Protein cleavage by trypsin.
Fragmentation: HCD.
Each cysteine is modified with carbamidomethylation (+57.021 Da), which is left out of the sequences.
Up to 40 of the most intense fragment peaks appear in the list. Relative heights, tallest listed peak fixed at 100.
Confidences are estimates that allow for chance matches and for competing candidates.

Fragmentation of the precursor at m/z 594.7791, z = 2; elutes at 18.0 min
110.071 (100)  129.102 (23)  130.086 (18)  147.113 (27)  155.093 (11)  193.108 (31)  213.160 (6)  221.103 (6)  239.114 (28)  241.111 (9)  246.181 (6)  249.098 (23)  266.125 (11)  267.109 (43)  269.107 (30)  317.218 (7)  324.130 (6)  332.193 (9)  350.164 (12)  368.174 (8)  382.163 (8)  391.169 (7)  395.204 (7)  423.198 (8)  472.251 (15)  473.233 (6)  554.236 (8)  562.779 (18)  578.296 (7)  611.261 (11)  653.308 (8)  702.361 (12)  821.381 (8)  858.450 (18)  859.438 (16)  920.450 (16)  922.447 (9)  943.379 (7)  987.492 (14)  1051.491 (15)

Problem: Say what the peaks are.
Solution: 147.113 [y1+ +K], 246.181 [y2+ +V], 317.218 [y3+ +A], 578.296 [y5+ +CT], 821.381 [y7+ +QD], 920.450 [y8+ +V], 1051.491 [y9+ +M], 269.107 [b2+ +HM], 368.174 [b3+ +V], 611.261 [b5+ +QD], 943.379 [b8+ +CTA], 129.102 [y1-H2O+], 130.086 [y1-NH3+], 350.164 [b3-H2O+], 241.111 [a2+], 110.071 [imm H]

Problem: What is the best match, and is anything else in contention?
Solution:
* HMVQDCTAVK, 99%

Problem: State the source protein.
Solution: Serine-rich coiled-coil domain-containing protein 2 (CCSER2, Q9H7U1), residues 667 to 676.

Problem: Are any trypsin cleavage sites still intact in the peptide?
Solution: Count: 0.

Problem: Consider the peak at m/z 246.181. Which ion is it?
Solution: mz=246.181; ion=y2+; description=the last 2 residues (VK), charge 1+

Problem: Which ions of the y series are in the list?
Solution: y1, y2, y3, y5, y7, y8 and y9.